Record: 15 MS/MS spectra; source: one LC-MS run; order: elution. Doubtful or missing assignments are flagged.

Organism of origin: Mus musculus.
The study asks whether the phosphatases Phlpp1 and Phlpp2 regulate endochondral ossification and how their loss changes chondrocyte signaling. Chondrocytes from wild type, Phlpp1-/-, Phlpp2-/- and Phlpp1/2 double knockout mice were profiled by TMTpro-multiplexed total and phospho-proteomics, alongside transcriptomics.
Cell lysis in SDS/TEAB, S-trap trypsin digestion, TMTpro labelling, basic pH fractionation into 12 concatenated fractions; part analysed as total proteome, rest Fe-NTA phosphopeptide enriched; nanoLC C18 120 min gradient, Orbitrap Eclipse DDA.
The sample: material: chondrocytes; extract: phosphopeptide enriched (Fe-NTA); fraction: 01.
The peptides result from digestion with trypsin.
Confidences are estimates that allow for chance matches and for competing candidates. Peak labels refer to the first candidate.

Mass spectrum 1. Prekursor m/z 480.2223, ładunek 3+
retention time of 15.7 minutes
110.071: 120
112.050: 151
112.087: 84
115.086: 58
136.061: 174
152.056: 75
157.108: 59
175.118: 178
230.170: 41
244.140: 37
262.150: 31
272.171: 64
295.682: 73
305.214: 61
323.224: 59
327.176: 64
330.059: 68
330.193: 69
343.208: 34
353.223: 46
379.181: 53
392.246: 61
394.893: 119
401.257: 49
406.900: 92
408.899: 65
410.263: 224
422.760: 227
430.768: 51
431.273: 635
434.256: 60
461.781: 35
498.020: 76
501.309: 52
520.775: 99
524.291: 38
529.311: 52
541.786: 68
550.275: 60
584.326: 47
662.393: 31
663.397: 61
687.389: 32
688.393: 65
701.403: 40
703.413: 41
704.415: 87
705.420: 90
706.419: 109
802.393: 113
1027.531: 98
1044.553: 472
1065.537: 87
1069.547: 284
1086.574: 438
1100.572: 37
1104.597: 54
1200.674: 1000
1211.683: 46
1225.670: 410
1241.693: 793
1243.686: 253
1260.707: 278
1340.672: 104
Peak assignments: 175.12 [y1], 262.15 [y2], 434.26 [b1], 295.68 [b2++], 379.18 [b3++], 157.11 [y1-H2O], 244.14 [y2-H2O], 584.33 [y5-H3PO4], 330.19 [b3-H3PO4++], 112.09 [imm(R-NH3)], 305.21 [whole tag]
Candidates:
- (tmtpro)-ERS(ph)PS(ph)RSR - weak
- (tmtpro)-ERS(ph)PSRS(ph)R - weak

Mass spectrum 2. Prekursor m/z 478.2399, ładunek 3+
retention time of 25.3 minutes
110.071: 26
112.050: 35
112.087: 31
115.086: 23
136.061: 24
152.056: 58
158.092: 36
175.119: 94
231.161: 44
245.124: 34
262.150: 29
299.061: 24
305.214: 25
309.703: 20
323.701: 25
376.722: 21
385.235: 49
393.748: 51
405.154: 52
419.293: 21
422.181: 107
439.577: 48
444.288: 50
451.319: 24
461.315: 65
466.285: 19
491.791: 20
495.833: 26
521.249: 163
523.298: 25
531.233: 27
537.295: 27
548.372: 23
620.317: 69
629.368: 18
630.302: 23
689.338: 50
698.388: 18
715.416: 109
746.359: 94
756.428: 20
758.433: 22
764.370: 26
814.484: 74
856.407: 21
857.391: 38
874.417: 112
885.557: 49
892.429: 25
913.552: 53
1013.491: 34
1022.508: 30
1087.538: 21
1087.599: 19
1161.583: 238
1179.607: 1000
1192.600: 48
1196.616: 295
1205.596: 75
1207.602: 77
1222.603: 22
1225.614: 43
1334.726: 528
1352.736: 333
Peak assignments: 175.12 [y1], 262.15 [y2], 422.18 [y3], 521.25 [y4], 620.32 [y5], 461.32 [b1], 231.16 [b1++], 323.70 [b3++], 158.09 [y1-NH3], 245.12 [y2-NH3], 405.15 [y3-NH3], 689.34 [y6-H3PO4], 746.36 [y7-H3PO4], 874.42 [y8-H3PO4], 629.37 [b3-NH3], 715.42 [b4-H3PO4], 814.48 [b5-H3PO4], 913.55 [b6-H3PO4], 537.30 [b7-H3PO4++], 112.09 [imm(R-NH3)], 305.21 [whole tag]
Candidates:
- (tmtpro)-RQGS(ph)VVC(cam)SR - very strong

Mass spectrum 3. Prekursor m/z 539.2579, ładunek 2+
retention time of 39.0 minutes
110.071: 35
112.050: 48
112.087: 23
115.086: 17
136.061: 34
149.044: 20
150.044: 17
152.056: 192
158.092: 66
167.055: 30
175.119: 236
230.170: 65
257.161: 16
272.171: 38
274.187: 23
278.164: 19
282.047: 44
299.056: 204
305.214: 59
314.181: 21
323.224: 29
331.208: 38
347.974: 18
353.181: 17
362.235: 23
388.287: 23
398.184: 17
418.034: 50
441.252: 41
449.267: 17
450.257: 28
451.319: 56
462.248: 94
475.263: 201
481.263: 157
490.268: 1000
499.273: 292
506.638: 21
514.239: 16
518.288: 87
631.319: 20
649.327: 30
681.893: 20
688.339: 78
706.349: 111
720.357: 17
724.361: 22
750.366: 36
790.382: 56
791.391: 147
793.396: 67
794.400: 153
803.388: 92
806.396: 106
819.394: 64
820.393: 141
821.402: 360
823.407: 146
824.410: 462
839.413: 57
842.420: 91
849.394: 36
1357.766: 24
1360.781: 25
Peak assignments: 175.12 [y1], 274.19 [y2], 331.21 [y3], 462.25 [y4], 362.24 [b1], 449.27 [b2], 158.09 [y1-NH3], 257.16 [y2-NH3], 314.18 [y3-NH3], 518.29 [b3-H3PO4], 649.33 [b4-H3PO4], 706.35 [b5-H3PO4], 490.27 [precursor-H3PO4++], 112.09 [imm(R-NH3)], 305.21 [whole tag]
Candidates:
- (tmtpro)-GSS(ph)MGVR - strong

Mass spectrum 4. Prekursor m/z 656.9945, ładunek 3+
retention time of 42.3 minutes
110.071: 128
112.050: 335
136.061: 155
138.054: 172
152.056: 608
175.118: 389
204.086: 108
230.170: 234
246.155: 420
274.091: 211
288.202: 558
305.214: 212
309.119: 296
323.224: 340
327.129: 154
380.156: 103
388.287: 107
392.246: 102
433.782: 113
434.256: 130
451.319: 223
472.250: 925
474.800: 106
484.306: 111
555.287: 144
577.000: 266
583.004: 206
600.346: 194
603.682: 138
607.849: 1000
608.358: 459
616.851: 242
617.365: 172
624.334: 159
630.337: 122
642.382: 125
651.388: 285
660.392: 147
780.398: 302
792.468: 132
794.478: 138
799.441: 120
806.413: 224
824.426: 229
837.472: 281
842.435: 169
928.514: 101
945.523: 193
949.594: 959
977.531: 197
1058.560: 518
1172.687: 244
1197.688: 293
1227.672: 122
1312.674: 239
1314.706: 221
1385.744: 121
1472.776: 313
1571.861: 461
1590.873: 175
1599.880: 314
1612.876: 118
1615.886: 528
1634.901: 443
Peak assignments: 175.12 [y1], 246.16 [y2], 472.25 [y4], 434.26 [b1], 433.78 [b2++], 555.29 [y5-H3PO4], 824.43 [y8-H3PO4], 949.59 [b3-H3PO4], 624.33 [precursor-H3PO4+++], 305.21 [whole tag]
Candidates:
- (tmtpro)-EK(tmtpro)T(ph)PATT(ph)PEAR - moderate
- (tmtpro)-EK(tmtpro)TPAT(ph)T(ph)PEAR - very weak

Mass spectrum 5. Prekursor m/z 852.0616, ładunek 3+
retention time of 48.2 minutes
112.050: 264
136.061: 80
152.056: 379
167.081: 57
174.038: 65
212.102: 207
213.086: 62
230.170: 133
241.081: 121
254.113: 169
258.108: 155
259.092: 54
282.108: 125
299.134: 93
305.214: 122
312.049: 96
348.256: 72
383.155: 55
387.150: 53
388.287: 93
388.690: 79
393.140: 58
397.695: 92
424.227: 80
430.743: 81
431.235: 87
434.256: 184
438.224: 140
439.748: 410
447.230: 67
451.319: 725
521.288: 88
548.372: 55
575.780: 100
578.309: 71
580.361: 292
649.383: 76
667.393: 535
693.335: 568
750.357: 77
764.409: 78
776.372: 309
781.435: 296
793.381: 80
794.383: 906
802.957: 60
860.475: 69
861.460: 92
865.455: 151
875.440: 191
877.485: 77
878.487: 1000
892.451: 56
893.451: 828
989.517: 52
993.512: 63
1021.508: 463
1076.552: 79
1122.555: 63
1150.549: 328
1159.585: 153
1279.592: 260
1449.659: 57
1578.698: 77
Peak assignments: 451.32 [y1], 580.36 [y2], 667.39 [y3], 781.44 [y4], 878.49 [y5], 439.75 [y5++], 434.26 [b1], 521.29 [b2], 578.31 [b3], 693.34 [b4], 794.38 [b5], 893.45 [b6], 1021.51 [b7], 1150.55 [b8], 1279.59 [b9], 649.38 [y3-H2O], 764.41 [y4-NH3], 860.48 [y5-H2O], 861.46 [y5-NH3], 430.74 [y5-H2O++], 431.24 [y5-NH3++], 989.52 [y6-H2O], 1076.55 [y7-H3PO4], 776.37 [b5-H2O], 875.44 [b6-H2O], 1449.66 [b11-H3PO4], 1578.70 [b12-H3PO4], 865.46 [a6], 993.51 [a7], 1122.56 [a8], 212.10 [PN internal], 241.08 [EE-H2O internal], 258.11 [QE internal], 259.09 [EE internal], 299.13 [PNS internal], 387.15 [QEE internal], 305.21 [whole tag]
Candidates:
- (tmtpro)-ESGDTVQEETS(ph)EPNSEK(tmtpro) - strong
- (tmtpro)-ESGDTVQEET(ph)SEPNSEK(tmtpro) - very weak

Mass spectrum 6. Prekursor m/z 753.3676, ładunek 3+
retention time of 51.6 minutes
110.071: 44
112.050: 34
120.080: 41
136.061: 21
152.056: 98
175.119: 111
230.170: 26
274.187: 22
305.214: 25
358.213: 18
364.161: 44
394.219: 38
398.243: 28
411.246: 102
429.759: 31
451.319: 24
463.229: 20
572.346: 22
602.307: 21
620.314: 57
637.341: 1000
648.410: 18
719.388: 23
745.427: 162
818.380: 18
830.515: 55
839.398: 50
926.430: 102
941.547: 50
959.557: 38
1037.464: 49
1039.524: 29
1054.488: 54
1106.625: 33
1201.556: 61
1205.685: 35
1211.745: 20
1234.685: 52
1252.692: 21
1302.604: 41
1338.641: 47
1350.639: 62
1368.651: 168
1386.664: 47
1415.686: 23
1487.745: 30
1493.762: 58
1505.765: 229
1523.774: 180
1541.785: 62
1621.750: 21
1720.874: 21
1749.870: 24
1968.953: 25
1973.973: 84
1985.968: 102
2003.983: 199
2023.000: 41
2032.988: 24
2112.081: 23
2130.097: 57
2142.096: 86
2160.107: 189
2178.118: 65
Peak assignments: 175.12 [y1], 274.19 [y2], 411.25 [y3], 637.34 [y5], 839.40 [y7], 926.43 [y8], 1054.49 [y9], 1201.56 [y10], 1302.60 [y11], 1415.69 [y12], 1621.75 [b11], 394.22 [y3-NH3], 620.31 [y5-NH3], 1037.46 [y9-NH3], 572.35 [b2-NH3], 745.43 [b4-H3PO4], 429.76 [b5-H3PO4++], 959.56 [b6-H3PO4], 1039.52 [b6-H2O], 1106.63 [b7-H3PO4], 1234.69 [b8-H3PO4], 1523.77 [b11-H3PO4], 1749.87 [b13-H3PO4], 648.41 [a3], 364.16 [PEH internal], 463.23 [PEHV internal], 110.07 [imm(H)], 120.08 [imm(F)], 305.21 [whole tag]
Candidates:
- (tmtpro)-RQSS(ph)LTFQSSDPEHVR - moderate
- (tmtpro)-RQS(ph)SLTFQSSDPEHVR - very weak

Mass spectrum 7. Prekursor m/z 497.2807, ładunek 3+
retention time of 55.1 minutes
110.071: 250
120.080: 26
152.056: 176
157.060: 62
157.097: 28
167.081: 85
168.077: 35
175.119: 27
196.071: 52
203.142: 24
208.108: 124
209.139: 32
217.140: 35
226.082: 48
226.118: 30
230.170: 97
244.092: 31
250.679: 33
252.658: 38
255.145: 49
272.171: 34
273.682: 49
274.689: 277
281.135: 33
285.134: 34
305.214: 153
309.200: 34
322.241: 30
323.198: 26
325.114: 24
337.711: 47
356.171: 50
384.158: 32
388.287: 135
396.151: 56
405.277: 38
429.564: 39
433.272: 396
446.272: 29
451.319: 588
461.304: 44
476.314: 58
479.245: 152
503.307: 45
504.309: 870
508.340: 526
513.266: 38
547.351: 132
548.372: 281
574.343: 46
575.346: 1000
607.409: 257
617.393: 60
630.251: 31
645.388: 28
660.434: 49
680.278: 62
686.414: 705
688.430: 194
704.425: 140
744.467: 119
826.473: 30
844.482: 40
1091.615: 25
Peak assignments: 451.32 [y1], 548.37 [y2], 274.69 [y2++], 433.27 [b1], 504.31 [b2], 575.35 [b3], 688.43 [b4], 617.39 [y3-H3PO4], 309.20 [y3-H3PO4++], 704.43 [y4-H3PO4], 844.48 [b6-H3PO4], 405.28 [a1], 476.31 [a2], 547.35 [a3], 660.43 [a4], 305.21 [whole tag]
Candidates:
- (tmtpro)-QAALSS(ph)PK(tmtpro) - strong

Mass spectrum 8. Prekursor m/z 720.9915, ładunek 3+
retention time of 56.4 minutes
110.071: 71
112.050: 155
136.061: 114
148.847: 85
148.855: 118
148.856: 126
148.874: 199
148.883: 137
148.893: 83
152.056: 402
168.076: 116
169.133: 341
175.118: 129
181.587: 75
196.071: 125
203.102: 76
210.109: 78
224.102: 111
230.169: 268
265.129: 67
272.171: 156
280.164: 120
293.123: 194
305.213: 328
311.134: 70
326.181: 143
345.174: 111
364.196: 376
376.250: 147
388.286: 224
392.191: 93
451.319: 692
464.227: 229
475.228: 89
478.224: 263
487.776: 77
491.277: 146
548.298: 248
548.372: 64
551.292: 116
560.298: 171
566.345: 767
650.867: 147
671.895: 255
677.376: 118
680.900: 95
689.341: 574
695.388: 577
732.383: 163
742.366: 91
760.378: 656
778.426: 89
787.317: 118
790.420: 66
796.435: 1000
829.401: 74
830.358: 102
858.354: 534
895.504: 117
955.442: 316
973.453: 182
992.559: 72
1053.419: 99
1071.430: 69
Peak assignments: 451.32 [y1], 566.35 [y2], 695.39 [y3], 796.44 [y4], 895.50 [y5], 992.56 [y6], 376.25 [b1], 491.28 [b2], 787.32 [b4], 858.35 [b5], 677.38 [y3-H2O], 778.43 [y4-H2O], 487.78 [y6-H2O++], 560.30 [b3-H3PO4], 689.34 [b4-H3PO4], 760.38 [b5-H3PO4], 1071.43 [b8-H3PO4], 830.36 [a5], 305.21 [whole tag]
Candidates:
- (tmtpro)-ADS(ph)EASS(ph)GPVTEDK(tmtpro) - moderate
- (tmtpro)-ADS(ph)EAS(ph)SGPVTEDK(tmtpro) - very weak

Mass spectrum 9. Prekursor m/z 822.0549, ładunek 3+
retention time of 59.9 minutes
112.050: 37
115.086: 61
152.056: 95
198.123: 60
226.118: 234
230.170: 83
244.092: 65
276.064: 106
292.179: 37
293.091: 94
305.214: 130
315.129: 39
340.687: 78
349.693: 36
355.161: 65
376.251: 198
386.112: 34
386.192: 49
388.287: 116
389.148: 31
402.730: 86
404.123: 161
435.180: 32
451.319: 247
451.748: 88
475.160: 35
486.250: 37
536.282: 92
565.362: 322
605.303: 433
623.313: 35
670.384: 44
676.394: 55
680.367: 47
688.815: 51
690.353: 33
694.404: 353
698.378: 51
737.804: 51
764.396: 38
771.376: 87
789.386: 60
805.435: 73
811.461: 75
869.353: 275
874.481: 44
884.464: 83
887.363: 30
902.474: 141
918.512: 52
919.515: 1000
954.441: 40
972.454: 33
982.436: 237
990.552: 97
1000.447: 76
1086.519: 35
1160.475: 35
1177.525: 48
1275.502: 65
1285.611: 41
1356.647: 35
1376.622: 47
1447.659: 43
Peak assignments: 451.32 [y1], 565.36 [y2], 694.40 [y3], 919.52 [y5], 990.55 [y6], 376.25 [b1], 536.28 [b2], 887.36 [b5], 1000.45 [b6], 1160.48 [b7], 1275.50 [b8], 676.39 [y3-H2O], 805.44 [y4-NH3], 402.73 [y4-H2O++], 451.75 [y5-NH3++], 605.30 [b3-H3PO4], 869.35 [b5-H2O], 902.47 [b6-H3PO4], 982.44 [b6-H2O], 1177.53 [b8-H3PO4], 1376.62 [b10-H3PO4], 1447.66 [b11-H3PO4], 972.45 [a6], 198.12 [PQ-CO internal], 226.12 [PQ internal], 244.09 [DQ internal], 276.06 [C(cam)D internal], 315.13 [DQA internal], 355.16 [PQE internal], 389.15 [LC(cam)D internal], 404.12 [C(cam)DQ internal], 475.16 [C(cam)DQA internal], 305.21 [whole tag]
Candidates:
- (tmtpro)-AC(cam)S(ph)PSLC(cam)DQAAPQENK(tmtpro) - very strong

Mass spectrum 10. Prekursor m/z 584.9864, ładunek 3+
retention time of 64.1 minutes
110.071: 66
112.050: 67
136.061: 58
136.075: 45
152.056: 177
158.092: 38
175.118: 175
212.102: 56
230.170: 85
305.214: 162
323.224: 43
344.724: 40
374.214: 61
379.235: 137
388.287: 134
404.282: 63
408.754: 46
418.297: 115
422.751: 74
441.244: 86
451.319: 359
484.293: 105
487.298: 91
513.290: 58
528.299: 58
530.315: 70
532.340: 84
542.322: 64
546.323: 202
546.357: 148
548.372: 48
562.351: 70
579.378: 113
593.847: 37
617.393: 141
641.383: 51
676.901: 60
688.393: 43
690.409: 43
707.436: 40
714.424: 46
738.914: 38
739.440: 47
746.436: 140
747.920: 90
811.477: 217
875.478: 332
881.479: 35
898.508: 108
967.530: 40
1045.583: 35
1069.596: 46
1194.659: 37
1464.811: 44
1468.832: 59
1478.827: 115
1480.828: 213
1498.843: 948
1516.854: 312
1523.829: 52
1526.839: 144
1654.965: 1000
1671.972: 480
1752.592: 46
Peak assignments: 175.12 [y1], 374.21 [y4], 487.30 [y5], 714.42 [y7], 811.48 [y8], 898.51 [y9], 344.72 [b3++], 158.09 [y1-NH3], 881.48 [y9-NH3], 441.24 [y9-NH3++], 967.53 [y10-H3PO4], 1194.66 [y12-H3PO4], 379.24 [b4-H3PO4++], 422.75 [b5-H3PO4++], 528.30 [b7-H3PO4++], 641.38 [b9-H3PO4++], 676.90 [b10-H3PO4++], 305.21 [whole tag]
Candidates:
- (tmtpro)-RVQS(ph)SPNLLAAGR - very strong

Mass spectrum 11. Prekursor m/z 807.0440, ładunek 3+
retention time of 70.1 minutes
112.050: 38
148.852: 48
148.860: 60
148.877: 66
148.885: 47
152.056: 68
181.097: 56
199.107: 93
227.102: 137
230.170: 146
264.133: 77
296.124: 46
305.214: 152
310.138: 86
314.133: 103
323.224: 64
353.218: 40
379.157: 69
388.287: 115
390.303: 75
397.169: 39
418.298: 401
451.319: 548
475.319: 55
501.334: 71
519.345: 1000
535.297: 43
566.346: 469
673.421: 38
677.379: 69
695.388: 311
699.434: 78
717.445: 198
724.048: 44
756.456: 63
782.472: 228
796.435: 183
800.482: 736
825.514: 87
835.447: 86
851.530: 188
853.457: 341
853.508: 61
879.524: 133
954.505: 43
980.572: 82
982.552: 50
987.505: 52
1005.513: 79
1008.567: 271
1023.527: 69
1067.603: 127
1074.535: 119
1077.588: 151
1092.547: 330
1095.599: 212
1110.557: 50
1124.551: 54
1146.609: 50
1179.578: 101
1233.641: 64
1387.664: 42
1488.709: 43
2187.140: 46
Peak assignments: 451.32 [y1], 566.35 [y2], 695.39 [y3], 796.44 [y4], 853.46 [y5], 954.51 [y6], 418.30 [b1], 519.35 [b2], 717.45 [b4], 1124.55 [b7], 677.38 [y3-H2O], 835.45 [y5-H2O], 1023.53 [y7-H3PO4], 1110.56 [y8-H3PO4], 501.33 [b2-H2O], 699.43 [b4-H2O], 800.48 [b5-H3PO4], 390.30 [a1], 181.10 [TP-H2O internal], 199.11 [TP internal], 227.10 [PE internal], 296.12 [PES-H2O internal], 314.13 [PES internal], 305.21 [whole tag]
Candidates:
- (tmtpro)-LTPTT(ph)PESSS(ph)TGTEDK(tmtpro) - weak
- (tmtpro)-LTPTT(ph)PESS(ph)STGTEDK(tmtpro) - very weak
- (tmtpro)-LTPTT(ph)PES(ph)SSTGTEDK(tmtpro) - very weak

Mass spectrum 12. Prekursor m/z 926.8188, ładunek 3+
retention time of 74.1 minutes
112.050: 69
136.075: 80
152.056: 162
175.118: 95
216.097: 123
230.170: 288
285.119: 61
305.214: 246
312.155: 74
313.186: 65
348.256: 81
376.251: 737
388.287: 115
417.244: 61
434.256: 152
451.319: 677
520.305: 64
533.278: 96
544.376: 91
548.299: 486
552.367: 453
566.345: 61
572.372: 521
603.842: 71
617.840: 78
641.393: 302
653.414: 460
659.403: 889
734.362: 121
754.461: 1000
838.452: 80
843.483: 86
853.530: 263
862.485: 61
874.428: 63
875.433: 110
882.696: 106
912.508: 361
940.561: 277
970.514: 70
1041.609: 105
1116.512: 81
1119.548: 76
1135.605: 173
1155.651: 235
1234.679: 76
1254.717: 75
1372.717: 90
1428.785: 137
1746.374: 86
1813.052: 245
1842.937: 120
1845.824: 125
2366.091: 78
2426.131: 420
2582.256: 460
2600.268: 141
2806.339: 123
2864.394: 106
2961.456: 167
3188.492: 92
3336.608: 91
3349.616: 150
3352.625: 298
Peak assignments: 451.32 [y1], 552.37 [y2], 653.41 [y3], 754.46 [y4], 853.53 [y5], 940.56 [y6], 1041.61 [y7], 1155.65 [y8], 1254.72 [y9], 1428.79 [y11], 376.25 [b1], 572.37 [b3], 659.40 [b4], 843.48 [b6], 641.39 [b4-H2O], 912.51 [b7-H3PO4], 348.26 [a1], 544.38 [a3], 216.10 [NT internal], 305.21 [whole tag]
Candidates:
- (tmtpro)-APVSPSS(ph)PSGVSSVNTSVTTTK(tmtpro) - strong

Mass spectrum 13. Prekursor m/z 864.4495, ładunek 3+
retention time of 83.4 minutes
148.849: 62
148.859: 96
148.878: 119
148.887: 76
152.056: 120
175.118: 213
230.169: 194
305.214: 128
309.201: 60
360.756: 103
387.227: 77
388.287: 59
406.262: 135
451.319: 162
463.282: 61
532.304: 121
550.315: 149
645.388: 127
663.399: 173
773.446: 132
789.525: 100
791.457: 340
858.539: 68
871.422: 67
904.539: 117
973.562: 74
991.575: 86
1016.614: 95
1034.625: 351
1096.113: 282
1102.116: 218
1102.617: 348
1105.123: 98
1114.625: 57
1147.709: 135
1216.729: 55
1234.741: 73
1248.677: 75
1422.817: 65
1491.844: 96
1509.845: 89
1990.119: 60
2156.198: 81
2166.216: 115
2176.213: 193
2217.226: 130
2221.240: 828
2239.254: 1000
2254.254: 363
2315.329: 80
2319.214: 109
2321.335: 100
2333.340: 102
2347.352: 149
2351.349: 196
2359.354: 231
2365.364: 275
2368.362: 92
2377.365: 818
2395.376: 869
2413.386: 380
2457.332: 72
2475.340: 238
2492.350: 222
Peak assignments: 175.12 [y1], 360.76 [y3++], 406.26 [b1], 463.28 [b2], 550.32 [b3], 663.40 [b4], 791.46 [b5], 904.54 [b6], 789.53 [y4-H3PO4], 1034.63 [y7-H3PO4], 1147.71 [y8-H3PO4], 1234.74 [y9-H3PO4], 1422.82 [y11-H3PO4], 532.30 [b3-H2O], 645.39 [b4-H2O], 773.45 [b5-H2O], 973.56 [b7-H3PO4], 1248.68 [b10-H3PO4], 305.21 [whole tag]
Candidates:
- (tmtpro)-TGSLQLS(ph)STSIGTSS(ph)LK(tmtpro)R - weak
- (tmtpro)-TGSLQLSS(ph)TSIGTSS(ph)LK(tmtpro)R - very weak
- (tmtpro)-TGSLQLSST(ph)SIGTSS(ph)LK(tmtpro)R - very weak
- (tmtpro)-TGSLQLS(ph)STSIGTS(ph)SLK(tmtpro)R - very weak

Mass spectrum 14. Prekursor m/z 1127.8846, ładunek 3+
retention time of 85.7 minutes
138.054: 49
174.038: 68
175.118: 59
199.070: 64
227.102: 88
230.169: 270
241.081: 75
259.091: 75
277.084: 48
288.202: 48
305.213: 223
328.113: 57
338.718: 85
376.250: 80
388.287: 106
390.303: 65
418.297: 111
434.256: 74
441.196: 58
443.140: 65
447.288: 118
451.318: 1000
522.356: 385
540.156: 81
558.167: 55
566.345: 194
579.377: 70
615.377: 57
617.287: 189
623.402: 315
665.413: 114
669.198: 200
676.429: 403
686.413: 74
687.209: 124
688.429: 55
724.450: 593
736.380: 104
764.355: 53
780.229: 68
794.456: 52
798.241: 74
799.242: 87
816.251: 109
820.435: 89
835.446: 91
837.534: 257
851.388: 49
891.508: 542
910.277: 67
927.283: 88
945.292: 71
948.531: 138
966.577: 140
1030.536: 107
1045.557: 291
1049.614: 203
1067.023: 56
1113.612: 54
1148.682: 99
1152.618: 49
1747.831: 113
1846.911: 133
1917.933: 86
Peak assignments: 451.32 [y1], 566.35 [y2], 665.41 [y3], 794.46 [y4], 891.51 [y5], 1152.62 [y7], 418.30 [b1], 820.44 [b5], 1045.56 [b7-H3PO4], 1747.83 [b14-H3PO4], 1846.91 [b15-H3PO4], 1917.93 [b16-H3PO4], 390.30 [a1], 441.20 [PEVD internal], 305.21 [whole tag]
Candidates:
- (tmtpro)-ISAEDRS(ph)PENTSSSVAVDNFPEVDK(tmtpro) - weak
- (tmtpro)-ISAEDRSPENTS(ph)SSVAVDNFPEVDK(tmtpro) - very weak
- (tmtpro)-ISAEDRSPENTSSS(ph)VAVDNFPEVDK(tmtpro) - very weak
- (tmtpro)-ISAEDRSPENTSS(ph)SVAVDNFPEVDK(tmtpro) - very weak

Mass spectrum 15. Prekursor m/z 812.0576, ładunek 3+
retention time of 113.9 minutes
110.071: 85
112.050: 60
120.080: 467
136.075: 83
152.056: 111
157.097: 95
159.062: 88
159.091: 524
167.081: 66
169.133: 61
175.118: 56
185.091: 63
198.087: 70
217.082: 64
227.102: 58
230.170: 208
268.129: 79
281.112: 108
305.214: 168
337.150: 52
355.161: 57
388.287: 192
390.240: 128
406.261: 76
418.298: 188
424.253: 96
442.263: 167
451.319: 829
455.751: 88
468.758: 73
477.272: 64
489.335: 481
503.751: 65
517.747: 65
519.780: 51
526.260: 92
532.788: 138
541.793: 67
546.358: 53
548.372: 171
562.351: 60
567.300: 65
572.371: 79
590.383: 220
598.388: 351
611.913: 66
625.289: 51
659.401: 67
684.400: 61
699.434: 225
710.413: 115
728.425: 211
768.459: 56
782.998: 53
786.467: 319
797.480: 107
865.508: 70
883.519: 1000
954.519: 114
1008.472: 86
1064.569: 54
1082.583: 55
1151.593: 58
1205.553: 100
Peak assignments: 451.32 [y1], 598.39 [y2], 699.43 [y3], 786.47 [y4], 883.52 [y5], 442.26 [y5++], 418.30 [b1], 489.34 [b2], 590.38 [b3], 768.46 [y4-H2O], 865.51 [y5-H2O], 572.37 [b3-H2O], 659.40 [b4-H3PO4], 157.10 [PS-CO internal], 167.08 [PS-H2O internal], 185.09 [PS internal], 227.10 [PE internal], 337.15 [PEQ-H2O internal], 355.16 [PEQ internal], 120.08 [imm(F)], 159.09 [imm(W)], 305.21 [whole tag]
Candidates:
- (tmtpro)-LATS(ph)S(ph)PEQSWPSTFK(tmtpro) - moderate
- (tmtpro)-LATSS(ph)PEQS(ph)WPSTFK(tmtpro) - very weak
- (tmtpro)-LATS(ph)SPEQS(ph)WPSTFK(tmtpro) - very weak